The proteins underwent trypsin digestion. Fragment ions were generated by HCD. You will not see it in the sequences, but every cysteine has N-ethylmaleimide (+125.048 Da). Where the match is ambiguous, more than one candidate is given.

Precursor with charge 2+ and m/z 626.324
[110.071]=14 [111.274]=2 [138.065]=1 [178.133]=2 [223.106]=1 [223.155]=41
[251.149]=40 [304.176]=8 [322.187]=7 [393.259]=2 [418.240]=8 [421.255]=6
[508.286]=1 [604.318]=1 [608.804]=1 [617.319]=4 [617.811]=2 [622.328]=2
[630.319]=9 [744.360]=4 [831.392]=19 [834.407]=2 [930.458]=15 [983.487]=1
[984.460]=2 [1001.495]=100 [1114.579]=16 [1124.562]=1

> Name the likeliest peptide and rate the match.
HIAVSNPDVSGR [99%]

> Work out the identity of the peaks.
110.071 imm. H, 223.155 a2, 251.149 b2, 304.176 b3-H2O, 322.187 b3, 393.259 a4, 418.240 y4, 421.255 b4, 508.286 b5, 604.318 b6-H2O, 617.319 precursor-H2O^2, 617.811 precursor-NH3^2, 622.328 b6, 630.319 y6, 744.360 y7, 831.392 y8, 834.407 b8, 930.458 y9, 983.487 y10-H2O, 1001.495 y10, 1114.579 y11